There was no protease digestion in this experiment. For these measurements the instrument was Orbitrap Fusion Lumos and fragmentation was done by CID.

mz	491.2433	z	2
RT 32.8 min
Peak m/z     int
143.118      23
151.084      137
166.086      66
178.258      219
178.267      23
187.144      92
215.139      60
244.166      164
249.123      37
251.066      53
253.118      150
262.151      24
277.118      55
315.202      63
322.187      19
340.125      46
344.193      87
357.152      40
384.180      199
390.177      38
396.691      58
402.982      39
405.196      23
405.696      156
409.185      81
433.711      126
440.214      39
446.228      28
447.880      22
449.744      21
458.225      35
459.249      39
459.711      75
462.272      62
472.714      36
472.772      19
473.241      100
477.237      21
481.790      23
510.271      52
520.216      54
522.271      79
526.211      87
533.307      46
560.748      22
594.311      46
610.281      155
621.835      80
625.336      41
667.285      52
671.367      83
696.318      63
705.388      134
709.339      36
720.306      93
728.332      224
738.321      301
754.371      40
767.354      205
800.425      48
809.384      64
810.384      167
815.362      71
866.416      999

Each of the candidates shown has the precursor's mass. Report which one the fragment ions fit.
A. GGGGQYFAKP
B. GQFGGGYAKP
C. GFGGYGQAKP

Answer: A, GGGGQYFAKP.

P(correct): 99%
Interpreted peaks: y2 244.166; y3 315.202; y4 462.272; y5 625.336; b5 357.152; b6 520.216; b7 667.285; b8 738.321; b9 866.416; b9^2 433.711; b5-NH3 340.125; b8-H2O 720.306; int. YFAK 510.271
Apparently also in the isolation window: AVTDAIM(ox)SR, 2+, precursor 490.25. Ions: y2 262.151; y3 409.185; b5 458.225; y4 522.271; y7 809.384